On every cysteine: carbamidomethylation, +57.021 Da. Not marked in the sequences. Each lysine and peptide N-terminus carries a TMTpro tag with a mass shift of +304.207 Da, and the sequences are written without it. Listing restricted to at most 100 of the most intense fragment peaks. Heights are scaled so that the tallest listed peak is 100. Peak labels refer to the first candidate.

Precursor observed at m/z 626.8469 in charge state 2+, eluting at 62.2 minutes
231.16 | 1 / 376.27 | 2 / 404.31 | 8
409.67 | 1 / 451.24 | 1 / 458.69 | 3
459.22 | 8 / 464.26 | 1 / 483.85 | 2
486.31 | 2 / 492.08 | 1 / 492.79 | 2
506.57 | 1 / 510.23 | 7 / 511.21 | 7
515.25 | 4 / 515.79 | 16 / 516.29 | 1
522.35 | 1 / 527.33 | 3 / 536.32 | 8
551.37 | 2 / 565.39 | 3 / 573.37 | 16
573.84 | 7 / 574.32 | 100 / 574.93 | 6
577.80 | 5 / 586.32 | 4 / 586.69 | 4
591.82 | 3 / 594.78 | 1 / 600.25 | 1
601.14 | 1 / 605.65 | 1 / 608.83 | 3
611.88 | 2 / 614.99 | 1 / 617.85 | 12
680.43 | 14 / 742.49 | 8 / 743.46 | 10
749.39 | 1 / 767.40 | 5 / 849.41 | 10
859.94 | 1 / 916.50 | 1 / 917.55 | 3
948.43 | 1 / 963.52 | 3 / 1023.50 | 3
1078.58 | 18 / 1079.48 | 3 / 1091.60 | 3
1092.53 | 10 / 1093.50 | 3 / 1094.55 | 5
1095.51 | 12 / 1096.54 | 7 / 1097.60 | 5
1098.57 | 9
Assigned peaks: 404.31: b1, 573.37: y5, 617.85: p-H2O(2+), 680.43: b3, 767.40: b4, 849.41: y7, 963.52: b6, 1078.58: b7, 1079.48: b7 iso1
Possible peptides: {"VFESPVDR": "almost certain"}
Modifications: only the fixed ones
Elemental formula: C50[13C]7H90N12[15N]2O17
Theoretical neutral mass: 1251.6784 Da
Backbone bonds with an ion: 5 of 7
Precursor neutral mass: 1251.679 Da
Residues the ladder does not order: F2-E3, P5-V6

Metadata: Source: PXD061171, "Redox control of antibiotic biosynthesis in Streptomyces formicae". Organism of origin: Streptomyces formicae. Experimental condition: material: whole-cell biomass; medium: SFM agar; time: 5 days growth. Proteins were digested with trypsin. Peptides were fragmented with CID and the spectra were recorded on Orbitrap Eclipse. Fragments were measured at unit resolution, so match them within 0.5 m/z.